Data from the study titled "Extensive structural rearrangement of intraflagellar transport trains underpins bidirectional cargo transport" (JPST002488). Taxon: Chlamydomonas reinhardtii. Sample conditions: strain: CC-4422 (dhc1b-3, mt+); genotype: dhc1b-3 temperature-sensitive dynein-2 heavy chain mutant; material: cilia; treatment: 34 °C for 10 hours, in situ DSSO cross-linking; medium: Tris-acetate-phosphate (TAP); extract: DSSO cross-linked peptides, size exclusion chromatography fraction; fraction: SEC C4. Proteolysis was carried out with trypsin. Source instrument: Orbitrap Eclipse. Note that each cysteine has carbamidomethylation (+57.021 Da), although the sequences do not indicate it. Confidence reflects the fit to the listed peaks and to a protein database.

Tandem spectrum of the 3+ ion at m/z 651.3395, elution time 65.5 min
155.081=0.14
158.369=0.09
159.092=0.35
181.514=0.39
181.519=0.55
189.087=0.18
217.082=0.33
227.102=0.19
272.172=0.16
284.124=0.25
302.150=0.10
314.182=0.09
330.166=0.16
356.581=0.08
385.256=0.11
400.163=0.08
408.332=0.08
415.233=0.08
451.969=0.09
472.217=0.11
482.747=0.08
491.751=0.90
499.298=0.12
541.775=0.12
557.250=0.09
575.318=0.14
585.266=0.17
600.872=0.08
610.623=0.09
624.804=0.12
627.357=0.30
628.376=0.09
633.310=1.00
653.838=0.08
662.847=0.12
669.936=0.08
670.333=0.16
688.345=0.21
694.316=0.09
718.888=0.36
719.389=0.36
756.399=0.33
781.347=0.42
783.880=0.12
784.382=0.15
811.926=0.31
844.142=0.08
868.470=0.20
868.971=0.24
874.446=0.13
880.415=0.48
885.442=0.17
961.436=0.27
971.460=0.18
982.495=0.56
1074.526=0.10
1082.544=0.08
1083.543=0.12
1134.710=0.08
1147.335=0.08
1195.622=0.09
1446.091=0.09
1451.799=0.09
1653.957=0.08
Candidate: SELWLQIHADMSGVPLR [firm, 98%]
Molecular formula: C87H138N24O25S
Calculated monoisotopic mass: 1950.9986 Da
Error: -1.0 ppm
Intensity explained: 26%
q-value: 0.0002
Source protein: glycerol kinase (CHLRE_12g543902v5, A0A2K3D713)
Location: 415-431
Order taken from the database: S1-E2, L5-Q6, H8-A9, D10-M11, S12-V14, P15-R17
Identified fragments: {"W immonium": 159.092, "a2": 189.087, "b2": 217.082, "b3": 330.166, "y3": 385.256, "y10(2+)": 541.775, "y6": 628.376, "y12-NH3(2+)": 653.838, "y13(2+)": 718.888, "y13(2+) iso1": 719.389, "b14(2+)": 784.382, "y14(2+)": 811.926, "y15(2+)": 868.470, "y15(2+) iso1": 868.971, "y8": 874.446, "y10": 1082.544, "y11": 1195.622}
Another precursor seems to contribute: ISWPGFPGEPEEQLNPR (3+, m/z 651.65): y2 272.172, y4 499.298, y5 627.357, b6 688.345, y6 756.399, y7 885.442, b9 971.460, y8 982.495